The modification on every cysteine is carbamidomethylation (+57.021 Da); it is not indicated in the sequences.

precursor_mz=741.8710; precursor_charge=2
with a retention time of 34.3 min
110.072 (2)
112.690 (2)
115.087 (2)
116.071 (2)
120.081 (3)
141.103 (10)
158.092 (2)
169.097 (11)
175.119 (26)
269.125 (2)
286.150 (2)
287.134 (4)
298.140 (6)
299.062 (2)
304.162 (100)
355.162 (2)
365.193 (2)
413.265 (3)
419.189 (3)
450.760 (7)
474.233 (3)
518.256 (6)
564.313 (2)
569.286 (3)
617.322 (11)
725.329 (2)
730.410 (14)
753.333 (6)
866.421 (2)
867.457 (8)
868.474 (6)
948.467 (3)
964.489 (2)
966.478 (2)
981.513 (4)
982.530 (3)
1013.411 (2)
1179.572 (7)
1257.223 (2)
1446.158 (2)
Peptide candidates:
  PAEGFNHLVVDER [99%]
Molecular formula: C65H99N19O21
Precursor error: +0.8 ppm
Share of listed intensity explained: 81%
Bond coverage: 10 of 12
Source protein: Plexin-A4 (PLXNA4, Q9HCM2)
Location: 47-59
Species: Homo sapiens
Precursor neutral mass: 1481.727 Da
Order taken from the database: P1-A2, N6-H7
Explained peaks: 175.119 y1, 304.162 y2, 419.189 y3, 518.256 y4, 617.322 y5, 730.410 y6, 981.513 y8, 169.097 b2, 298.140 b3, 355.162 b4, 753.333 b7, 866.421 b8, 1179.572 b11, 158.092 y1-17, 286.150 y2-18, 287.134 y2-17, 964.489 y8-17, 948.467 b9-17, 141.103 a2, 365.193 int. NHL, 110.072 imm H, 120.081 imm F

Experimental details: Organism: Homo sapiens. Fragmentation type: HCD.